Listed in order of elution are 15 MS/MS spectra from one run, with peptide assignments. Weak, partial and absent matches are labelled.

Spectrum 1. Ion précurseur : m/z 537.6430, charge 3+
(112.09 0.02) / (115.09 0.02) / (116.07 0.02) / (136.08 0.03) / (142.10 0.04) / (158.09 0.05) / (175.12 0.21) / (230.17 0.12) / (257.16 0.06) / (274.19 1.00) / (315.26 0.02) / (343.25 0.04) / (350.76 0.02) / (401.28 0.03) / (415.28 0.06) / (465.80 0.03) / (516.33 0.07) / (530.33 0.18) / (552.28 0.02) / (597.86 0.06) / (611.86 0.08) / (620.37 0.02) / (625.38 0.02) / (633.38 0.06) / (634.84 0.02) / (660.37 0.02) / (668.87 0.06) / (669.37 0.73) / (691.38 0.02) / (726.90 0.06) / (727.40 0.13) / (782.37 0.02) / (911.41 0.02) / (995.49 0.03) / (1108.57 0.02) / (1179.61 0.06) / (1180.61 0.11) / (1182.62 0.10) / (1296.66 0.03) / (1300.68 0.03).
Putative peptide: [TMT6plex]-LK[TMT6plex]ETEYDVR - almost certain, 99%
Bonds covered: 8 of 8
Protein: Arginase-1 (Arg1, Q61176)
Protein positions: 40-48
Matched peaks:
274.19  y2
669.37  b7(2+)
175.12  y1
530.33  b5(2+)
230.17  intact tag
611.86  b6(2+)
257.16  y2-17
415.28  b3(2+)
158.09  y1-17
343.25  b1
465.80  b4(2+)
136.08  imm. Y
350.76  b2(2+)
552.28  y4
782.37  y6
634.84  y8(2+)
911.41  y7
315.26  a1
112.09  imm. R-17
660.37  b7-18(2+)

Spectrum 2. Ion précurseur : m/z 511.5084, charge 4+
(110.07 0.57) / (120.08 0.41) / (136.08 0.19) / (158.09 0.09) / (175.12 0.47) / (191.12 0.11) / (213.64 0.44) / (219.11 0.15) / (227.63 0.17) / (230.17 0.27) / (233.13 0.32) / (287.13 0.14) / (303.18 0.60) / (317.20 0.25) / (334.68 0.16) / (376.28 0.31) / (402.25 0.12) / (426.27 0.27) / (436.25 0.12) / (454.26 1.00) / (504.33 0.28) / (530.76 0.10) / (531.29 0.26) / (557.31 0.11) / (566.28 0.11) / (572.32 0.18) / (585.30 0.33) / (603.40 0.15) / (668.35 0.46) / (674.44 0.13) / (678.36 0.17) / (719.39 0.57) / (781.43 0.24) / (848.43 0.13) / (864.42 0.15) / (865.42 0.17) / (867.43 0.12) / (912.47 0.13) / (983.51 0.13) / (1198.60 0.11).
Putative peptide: [TMT6plex]-SHMPYTNAMIHEVQR - almost certain, 99%
Bonds covered: 12 of 14
Protein: Cytochrome P450 2C54 (Cyp2c54, Q6XVG2)
Protein positions: 343-357
Matched peaks:
454.26  b2
303.18  y2
110.07  imm. H
175.12  y1
668.35  y5
585.30  b3
230.17  intact tag
426.27  a2
531.29  y4
317.20  b1
781.43  y6
136.08  imm. Y
227.63  b2(2+)
334.68  y5(2+)
287.13  internal-TNA
912.47  y7
983.51  y8
402.25  y3
436.25  b2-18
566.28  b8(2+)
557.31  a3
1198.60  y10
530.76  b7(2+)
158.09  y1-17

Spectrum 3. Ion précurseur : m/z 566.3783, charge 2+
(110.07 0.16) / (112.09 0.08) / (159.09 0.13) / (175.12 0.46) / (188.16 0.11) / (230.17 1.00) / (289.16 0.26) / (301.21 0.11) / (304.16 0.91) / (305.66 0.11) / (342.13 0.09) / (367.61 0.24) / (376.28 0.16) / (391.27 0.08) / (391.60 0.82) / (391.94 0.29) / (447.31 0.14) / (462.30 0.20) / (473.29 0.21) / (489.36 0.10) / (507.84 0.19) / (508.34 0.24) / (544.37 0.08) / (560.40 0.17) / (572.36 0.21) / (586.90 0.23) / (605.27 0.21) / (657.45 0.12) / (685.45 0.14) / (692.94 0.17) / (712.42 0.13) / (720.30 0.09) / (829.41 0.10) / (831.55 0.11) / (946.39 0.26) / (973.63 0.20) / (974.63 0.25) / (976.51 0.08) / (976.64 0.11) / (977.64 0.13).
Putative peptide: [TMT6plex]-ATAVLAK[TMT6plex] - highly likely, 90%
Bonds covered: 5 of 6
Matched peaks:
230.17  intact tag
473.29  b3
572.36  b4
560.40  y3
376.28  y1
685.45  b5
447.31  y2
657.45  a5
301.21  b1
831.55  y6
544.37  a4

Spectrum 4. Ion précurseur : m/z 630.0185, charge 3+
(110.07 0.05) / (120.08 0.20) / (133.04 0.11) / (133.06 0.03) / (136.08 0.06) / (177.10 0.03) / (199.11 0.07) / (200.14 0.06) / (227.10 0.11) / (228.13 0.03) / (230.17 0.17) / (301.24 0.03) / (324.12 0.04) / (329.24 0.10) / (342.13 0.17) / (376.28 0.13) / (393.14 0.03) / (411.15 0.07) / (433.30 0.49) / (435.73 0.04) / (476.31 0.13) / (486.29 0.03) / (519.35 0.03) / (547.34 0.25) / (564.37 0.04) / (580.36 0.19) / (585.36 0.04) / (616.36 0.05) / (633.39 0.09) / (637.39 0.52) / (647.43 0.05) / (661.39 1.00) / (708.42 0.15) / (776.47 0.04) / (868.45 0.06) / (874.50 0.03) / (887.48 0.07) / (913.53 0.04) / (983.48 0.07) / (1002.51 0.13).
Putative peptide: [TMT6plex]-LQAFQGYQVTM[Oxidation]K[TMT6plex] - about even, 60%
Matched peaks:
120.08  imm. F
230.17  intact tag
376.28  y1
136.08  imm. Y
874.50  b6

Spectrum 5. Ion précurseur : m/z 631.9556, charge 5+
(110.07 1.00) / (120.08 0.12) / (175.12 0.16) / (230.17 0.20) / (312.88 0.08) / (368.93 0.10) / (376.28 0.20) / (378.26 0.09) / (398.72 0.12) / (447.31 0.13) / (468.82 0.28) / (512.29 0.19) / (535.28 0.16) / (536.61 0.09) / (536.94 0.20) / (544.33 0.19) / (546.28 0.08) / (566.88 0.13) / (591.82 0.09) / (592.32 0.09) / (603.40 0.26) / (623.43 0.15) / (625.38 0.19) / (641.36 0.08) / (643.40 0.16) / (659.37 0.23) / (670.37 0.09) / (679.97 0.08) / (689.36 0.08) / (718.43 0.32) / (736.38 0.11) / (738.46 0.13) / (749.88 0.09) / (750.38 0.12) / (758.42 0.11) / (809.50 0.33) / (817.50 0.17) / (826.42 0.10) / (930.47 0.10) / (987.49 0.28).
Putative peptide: [TMT6plex]-VHLK[TMT6plex]PVLLQTEQEQVEHNLASER - highly likely, 90%
Bonds covered: 7 of 22
Protein: Acetyl-coenzyme A thioesterase (Acot12, Q9DBK0)
Protein positions: 122-144
Matched peaks:
110.07  imm. H
468.82  b4(2+)
230.17  intact tag
175.12  y1
623.43  b7(2+)
566.88  b6(2+)
826.42  y7
378.26  b6(3+)
312.88  b4(3+)
679.97  b8(2+)
689.36  y6

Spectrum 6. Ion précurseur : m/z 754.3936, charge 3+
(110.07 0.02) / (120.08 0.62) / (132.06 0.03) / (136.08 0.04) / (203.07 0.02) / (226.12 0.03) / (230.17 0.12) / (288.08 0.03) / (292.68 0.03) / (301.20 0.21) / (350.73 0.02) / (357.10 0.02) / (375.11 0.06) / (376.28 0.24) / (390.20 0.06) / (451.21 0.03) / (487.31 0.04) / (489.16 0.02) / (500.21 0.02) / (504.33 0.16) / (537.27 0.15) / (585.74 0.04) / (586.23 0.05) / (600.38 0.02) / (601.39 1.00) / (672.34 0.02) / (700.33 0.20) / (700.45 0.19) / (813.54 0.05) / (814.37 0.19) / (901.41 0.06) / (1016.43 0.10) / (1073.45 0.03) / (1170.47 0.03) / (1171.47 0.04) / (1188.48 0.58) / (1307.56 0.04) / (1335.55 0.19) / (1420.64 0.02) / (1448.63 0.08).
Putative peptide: [TMT6plex]-C[Carbamidomethyl]FYNSDGDFLIVPQK[TMT6plex] - almost certain, 99%
Bonds covered: 14 of 14
Protein: Homogentisate 1,2-dioxygenase (Hgd, O09173)
Protein positions: 146-160
Matched peaks:
601.39  y3
120.08  imm. F
1188.48  b8
376.28  y1
301.20  y3(2+)
700.33  b3
700.45  y4
814.37  b4
1335.55  b9
504.33  y2
537.27  b2
230.17  intact tag
1016.43  b6
1448.63  b10
390.20  b1
901.41  b5
375.11  internal-SDGD
813.54  y5
136.08  imm. Y
1171.47  b8-18+i
1307.56  a9
487.31  y2-17
1170.47  b8-18
292.68  y3-17(2+)
1073.45  b7
288.08  internal-DGD
226.12  internal-PQ
672.34  a3
1420.64  a10
350.73  y4(2+)
203.07  internal-SD

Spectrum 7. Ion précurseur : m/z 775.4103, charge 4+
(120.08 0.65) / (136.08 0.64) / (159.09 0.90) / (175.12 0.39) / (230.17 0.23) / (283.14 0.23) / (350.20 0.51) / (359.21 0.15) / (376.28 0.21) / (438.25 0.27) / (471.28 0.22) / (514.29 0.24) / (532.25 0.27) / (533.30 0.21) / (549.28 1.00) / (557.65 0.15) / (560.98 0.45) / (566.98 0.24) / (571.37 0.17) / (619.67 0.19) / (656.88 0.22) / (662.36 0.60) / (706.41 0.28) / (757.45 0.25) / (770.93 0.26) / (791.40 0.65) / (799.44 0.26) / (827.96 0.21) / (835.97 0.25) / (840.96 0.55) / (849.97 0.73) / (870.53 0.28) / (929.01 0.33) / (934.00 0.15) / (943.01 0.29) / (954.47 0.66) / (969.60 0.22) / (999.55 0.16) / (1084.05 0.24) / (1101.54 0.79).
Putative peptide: [TMT6plex]-EIHSC[Carbamidomethyl]K[TMT6plex]VVEGTWIFYELPNYR - almost certain, 99%
Bonds covered: 13 of 20
Protein: Gamma-crystallin S (Crygs, O35486)
Protein positions: 126-146
Matched peaks:
549.28  y4
159.09  imm. W
1101.54  y8
849.97  b11(2+)
954.47  y7
120.08  imm. F
791.40  y6
136.08  imm. Y
662.36  y5
840.96  b11-18(2+)
175.12  y1
943.01  b12(2+)
706.41  b8(2+)
438.25  b7(3+)
532.25  y4-17
799.44  b10(2+)
770.93  b9(2+)
566.98  b11(3+)
514.29  b9(3+)
230.17  intact tag
656.88  b7(2+)
471.28  b8(3+)
533.30  b10(3+)
999.55  b13(2+)
934.00  b12-18(2+)
359.21  b1

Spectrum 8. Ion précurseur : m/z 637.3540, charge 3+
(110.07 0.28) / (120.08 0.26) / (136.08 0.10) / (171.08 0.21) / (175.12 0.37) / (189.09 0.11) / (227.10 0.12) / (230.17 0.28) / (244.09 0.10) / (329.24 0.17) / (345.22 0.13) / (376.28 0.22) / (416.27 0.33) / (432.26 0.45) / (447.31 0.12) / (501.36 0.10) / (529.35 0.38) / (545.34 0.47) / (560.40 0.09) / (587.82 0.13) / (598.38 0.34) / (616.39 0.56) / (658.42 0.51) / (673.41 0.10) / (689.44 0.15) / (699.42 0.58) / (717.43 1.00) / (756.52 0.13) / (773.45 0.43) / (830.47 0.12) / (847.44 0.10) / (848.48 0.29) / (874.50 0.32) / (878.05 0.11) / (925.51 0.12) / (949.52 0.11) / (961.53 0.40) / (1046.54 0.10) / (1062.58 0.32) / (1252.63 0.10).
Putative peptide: [TMT6plex]-VSISTMTSTDLLSAVR - almost certain, 99%
Bonds covered: 14 of 15
Protein: UDP-glucuronosyltransferase 2A3 (Ugt2a3, Q8BWQ1)
Protein positions: 415-430
Matched peaks:
717.43  b5
699.42  b5-18
616.39  b4
658.42  y6
545.34  y5
432.26  y4
773.45  y7
961.53  y9
529.35  b3
175.12  y1
598.38  b4-18
416.27  b2
874.50  y8
1062.58  y10
848.48  b6
230.17  intact tag
171.08  internal-ST-18
329.24  b1
689.44  a5
345.22  y3
830.47  b6-18
949.52  b7
189.09  internal-ST
1252.63  b10
501.36  a3

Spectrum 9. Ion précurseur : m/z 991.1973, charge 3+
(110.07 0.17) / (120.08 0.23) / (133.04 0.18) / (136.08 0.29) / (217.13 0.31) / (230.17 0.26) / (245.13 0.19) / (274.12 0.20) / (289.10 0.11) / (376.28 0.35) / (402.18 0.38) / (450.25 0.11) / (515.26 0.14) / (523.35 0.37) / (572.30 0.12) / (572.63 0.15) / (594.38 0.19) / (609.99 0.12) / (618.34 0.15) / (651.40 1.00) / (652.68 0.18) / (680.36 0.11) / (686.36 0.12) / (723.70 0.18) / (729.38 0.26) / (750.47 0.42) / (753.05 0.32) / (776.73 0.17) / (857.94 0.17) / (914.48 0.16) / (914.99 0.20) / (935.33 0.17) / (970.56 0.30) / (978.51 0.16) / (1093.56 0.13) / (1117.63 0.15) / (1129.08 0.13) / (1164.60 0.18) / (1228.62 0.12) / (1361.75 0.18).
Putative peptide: [TMT6plex]-GYPAHTEEDK[TMT6plex]QIQTEAAQLLTGL - highly likely, 90%
Bonds covered: 9 of 22
Protein: Regulator of microtubule dynamics protein 1 (Rmdn1, Q9DCV4)
Protein positions: 283-305
Matched peaks:
136.08  imm. Y
230.17  intact tag
914.99  b12(2+)+i
1164.60  b17(2+)
110.07  imm. H
857.94  b11(2+)
978.51  b13(2+)
914.48  b12(2+)
618.34  b4
1093.56  b15(2+)
1129.08  b16(2+)
1228.62  b18(2+)
450.25  b2

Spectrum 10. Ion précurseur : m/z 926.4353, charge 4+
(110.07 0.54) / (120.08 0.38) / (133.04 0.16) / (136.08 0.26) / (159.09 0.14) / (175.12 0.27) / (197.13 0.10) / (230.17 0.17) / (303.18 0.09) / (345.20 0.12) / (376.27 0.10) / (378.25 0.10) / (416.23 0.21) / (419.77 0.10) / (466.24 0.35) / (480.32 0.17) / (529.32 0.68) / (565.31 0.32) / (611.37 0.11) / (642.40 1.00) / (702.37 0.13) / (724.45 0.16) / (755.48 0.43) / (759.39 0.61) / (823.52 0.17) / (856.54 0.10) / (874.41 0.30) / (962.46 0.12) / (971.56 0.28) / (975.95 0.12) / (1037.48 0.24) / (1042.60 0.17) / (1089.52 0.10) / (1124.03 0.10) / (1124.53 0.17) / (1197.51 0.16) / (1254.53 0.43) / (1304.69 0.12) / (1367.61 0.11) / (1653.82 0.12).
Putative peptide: [TMT6plex]-DAILLTDAFDFSDHC[Carbamidomethyl]LNSALGC[Carbamidomethyl]YDGHVYQR - almost certain, 99%
Bonds covered: 23 of 29
Protein: Peroxisomal acyl-coenzyme A oxidase 2 (Acox2, Q9QXD1)
Protein positions: 619-648
Matched peaks:
642.40  b4
529.32  b3
759.39  y6
110.07  imm. H
1254.53  y10
755.48  b5
120.08  imm. F
466.24  y3
565.31  y4
874.41  y7
971.56  b7
175.12  y1
136.08  imm. Y
1037.48  y8
416.23  b2
1042.60  b8
1124.53  b18-17(2+)
230.17  intact tag
1197.51  y9
133.04  imm. C(cam)
702.37  y5
1304.69  b10
1653.82  b13
975.95  b15(2+)
345.20  b1
1367.61  y11
1124.03  b18-18(2+)
856.54  b6
1089.52  b17(2+)
303.18  y2

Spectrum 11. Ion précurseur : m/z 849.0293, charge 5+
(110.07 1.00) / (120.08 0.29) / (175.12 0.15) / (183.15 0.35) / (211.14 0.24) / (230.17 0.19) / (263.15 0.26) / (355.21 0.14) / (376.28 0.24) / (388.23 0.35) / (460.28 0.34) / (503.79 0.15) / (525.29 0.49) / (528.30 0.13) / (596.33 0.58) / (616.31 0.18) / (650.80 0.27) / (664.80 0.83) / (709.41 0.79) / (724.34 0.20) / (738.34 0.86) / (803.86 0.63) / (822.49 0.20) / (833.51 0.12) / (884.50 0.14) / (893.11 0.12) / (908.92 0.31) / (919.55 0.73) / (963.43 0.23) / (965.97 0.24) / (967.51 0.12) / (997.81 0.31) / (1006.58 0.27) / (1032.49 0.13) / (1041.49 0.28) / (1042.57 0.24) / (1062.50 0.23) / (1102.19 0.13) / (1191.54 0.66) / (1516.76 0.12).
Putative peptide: [TMT6plex]-GDVDMSEVEHFMPILMEK[TMT6plex]EEEGMLSPILAHGGVR - almost certain, 99%
Bonds covered: 18 of 33
Protein: AP-1 complex subunit mu-1 (Ap1m1, P35585)
Protein positions: 23-56
Matched peaks:
110.07  imm. H
738.34  b11(2+)
664.80  b10(2+)
709.41  y7
919.55  y9
1191.54  b9
803.86  b12(2+)
596.33  y6
525.29  y5
183.15  internal-PI-28
388.23  y4
460.28  y9(2+)
997.81  b22(3+)
908.92  b14(2+)
120.08  imm. F
1041.49  b23(3+)
1006.58  y10
263.15  y5(2+)
211.14  internal-PI
1062.50  b8
963.43  b7
822.49  y8
230.17  intact tag
616.31  b4
175.12  y1
503.79  y10(2+)
355.21  y7(2+)

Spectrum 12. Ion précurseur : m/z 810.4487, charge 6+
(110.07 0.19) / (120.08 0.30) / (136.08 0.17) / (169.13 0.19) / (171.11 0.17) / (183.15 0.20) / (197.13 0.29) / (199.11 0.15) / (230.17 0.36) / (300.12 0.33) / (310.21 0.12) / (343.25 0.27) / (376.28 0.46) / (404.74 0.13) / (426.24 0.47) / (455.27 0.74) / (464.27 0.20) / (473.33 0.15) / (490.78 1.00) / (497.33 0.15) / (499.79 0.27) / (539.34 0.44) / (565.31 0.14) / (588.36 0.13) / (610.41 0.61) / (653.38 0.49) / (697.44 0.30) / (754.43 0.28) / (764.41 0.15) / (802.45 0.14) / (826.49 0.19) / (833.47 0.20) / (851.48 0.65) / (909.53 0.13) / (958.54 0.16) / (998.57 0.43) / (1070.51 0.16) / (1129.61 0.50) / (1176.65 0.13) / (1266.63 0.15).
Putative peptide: [TMT6plex]-LPGISETAMIFAGVDVTK[TMT6plex]EPIPVLPTVHYNMGGIPTNYK[TMT6plex] - highly likely, 90%
Bonds covered: 12 of 38
Protein: Succinate dehydrogenase [ubiquinone] flavoprotein subunit, mitochondrial (Sdha, Q8K2B3)
Protein positions: 380-418
Matched peaks:
851.48  y5
610.41  b4
1129.61  b9
653.38  y3
426.24  y5(2+)
376.28  y1
539.34  y2
998.57  b8
230.17  intact tag
697.44  b5
120.08  imm. F
197.13  internal-PV
754.43  y4
343.25  b1
833.47  y5-18
110.07  imm. H
826.49  b6
169.13  internal-PV-28
136.08  imm. Y
171.11  internal-GI
199.11  internal-PT
497.33  b3
588.36  internal-TK[TMT6plex]E
909.53  b7-18
310.21  internal-IPV

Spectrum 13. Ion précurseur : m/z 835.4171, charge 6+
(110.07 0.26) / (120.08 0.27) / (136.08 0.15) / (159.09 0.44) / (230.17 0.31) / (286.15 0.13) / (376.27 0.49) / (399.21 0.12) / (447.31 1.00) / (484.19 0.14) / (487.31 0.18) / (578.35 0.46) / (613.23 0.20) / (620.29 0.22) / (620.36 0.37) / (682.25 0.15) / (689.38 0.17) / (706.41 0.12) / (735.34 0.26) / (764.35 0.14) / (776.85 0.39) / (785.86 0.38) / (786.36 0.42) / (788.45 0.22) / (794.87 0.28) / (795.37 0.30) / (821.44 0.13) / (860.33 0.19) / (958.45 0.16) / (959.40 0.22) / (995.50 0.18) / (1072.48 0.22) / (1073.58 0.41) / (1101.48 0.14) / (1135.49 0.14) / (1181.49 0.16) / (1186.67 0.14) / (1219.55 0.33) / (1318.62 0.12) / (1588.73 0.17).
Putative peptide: [TMT6plex]-DYWTYHGSFTTPPC[Carbamidomethyl]EEC[Carbamidomethyl]IVWLLLK[TMT6plex]EPMTVSSDQMAK[TMT6plex] - highly likely, 90%
Bonds covered: 9 of 35
Protein: Carbonic anhydrase 3 (Ca3, P16015)
Protein positions: 189-224
Matched peaks:
447.31  y2
376.27  y1
578.35  y3
159.09  imm. W
786.36  b11-18(2+)+i
785.86  b11-18(2+)
230.17  intact tag
795.37  b11(2+)+i
794.87  b11(2+)
120.08  imm. F
735.34  b10-18(2+)
110.07  imm. H
620.29  b8(2+)
613.23  internal-PPC[Carbamidomethyl]EE
995.50  y7
487.31  internal-K[TMT6plex]E
689.38  y4-17
1588.73  b11
958.45  b5
136.08  imm. Y
484.19  internal-PPC[Carbamidomethyl]E
821.44  y5
286.15  internal-VW
706.41  y4

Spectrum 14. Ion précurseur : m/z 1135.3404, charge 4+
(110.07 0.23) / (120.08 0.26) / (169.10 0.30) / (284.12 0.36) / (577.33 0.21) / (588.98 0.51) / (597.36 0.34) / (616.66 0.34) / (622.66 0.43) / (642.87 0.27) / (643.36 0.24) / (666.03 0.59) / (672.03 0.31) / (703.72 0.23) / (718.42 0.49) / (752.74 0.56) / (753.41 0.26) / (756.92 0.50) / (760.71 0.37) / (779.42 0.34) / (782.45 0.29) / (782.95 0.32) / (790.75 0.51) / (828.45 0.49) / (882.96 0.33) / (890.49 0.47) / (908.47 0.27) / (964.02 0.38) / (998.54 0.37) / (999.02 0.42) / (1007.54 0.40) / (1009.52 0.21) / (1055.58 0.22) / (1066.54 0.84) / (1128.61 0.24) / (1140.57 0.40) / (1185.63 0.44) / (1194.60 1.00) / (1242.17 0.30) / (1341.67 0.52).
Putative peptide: [TMT6plex]-QK[TMT6plex]QVNHIEQSEFSLENLASTINDLFGAGTETTSTTLR - highly likely, 90%
Bonds covered: 16 of 36
Protein: Cytochrome P450 2C29 (Cyp2c29, Q64458)
Protein positions: 271-307
Matched peaks:
1194.60  y12
1066.54  y10
752.74  b15(3+)
1341.67  y13
790.75  b16(3+)
718.42  b8(2+)
828.45  b17(3+)
890.49  b11(2+)
1185.63  b16(2+)
999.02  b13-17(2+)
1007.54  b13(2+)
964.02  b12(2+)
998.54  b13-18(2+)
779.42  y7
597.36  b6(2+)
782.95  b9(2+)+i
672.03  b13(3+)
1242.17  b17(2+)
782.45  b9(2+)
908.47  y8
120.08  imm. F
1128.61  b15(2+)
110.07  imm. H
1055.58  b14-17(2+)
1009.52  y9
577.33  y5

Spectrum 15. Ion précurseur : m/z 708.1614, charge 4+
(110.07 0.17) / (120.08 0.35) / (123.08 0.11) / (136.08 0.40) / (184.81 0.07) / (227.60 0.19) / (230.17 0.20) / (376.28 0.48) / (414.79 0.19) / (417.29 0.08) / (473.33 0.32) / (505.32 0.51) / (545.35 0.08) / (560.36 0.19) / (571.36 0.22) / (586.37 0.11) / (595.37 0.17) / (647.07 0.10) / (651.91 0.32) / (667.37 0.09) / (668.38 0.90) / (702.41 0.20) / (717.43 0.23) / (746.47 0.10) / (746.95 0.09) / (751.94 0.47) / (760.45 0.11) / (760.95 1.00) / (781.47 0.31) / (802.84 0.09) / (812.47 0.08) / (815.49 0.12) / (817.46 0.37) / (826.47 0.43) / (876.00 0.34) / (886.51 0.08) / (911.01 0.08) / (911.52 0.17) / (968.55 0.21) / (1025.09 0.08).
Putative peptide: [TMT6plex]-QIK[TMT6plex]PYTLMSMVANLLYEK[TMT6plex] - almost certain, 99%
Bonds covered: 13 of 17
Protein: Proteasome subunit beta type-3 (Psmb3, Q9R1P1)
Protein positions: 81-98
Matched peaks:
760.95  b9(2+)
668.38  y3
505.32  y2
376.28  y1
751.94  b9-18(2+)
826.47  b10(2+)
136.08  imm. Y
817.46  b10-18(2+)
876.00  b11(2+)
651.91  b7(2+)
781.47  y4
717.43  b8(2+)
968.55  b13(2+)
230.17  intact tag
414.79  b3(2+)
595.37  b6(2+)
911.52  b12(2+)
586.37  b6-18(2+)
1025.09  b14(2+)

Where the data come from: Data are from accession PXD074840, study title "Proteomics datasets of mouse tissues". The biological material was derived from Mus musculus. Tissue-resolved proteome and N-glycoproteome atlas of adult male and female C57BL/6N mice across many tissues. Each tissue was analysed as a TMT 11-plex set of five males and five females plus a pooled reference. Conditions of this sample: strain: C57BL/6N; sex: male and female mixed in TMT set. Enzyme used for proteolysis: trypsin. Instrument used: Orbitrap Exploris 240. Fragmentation used: HCD.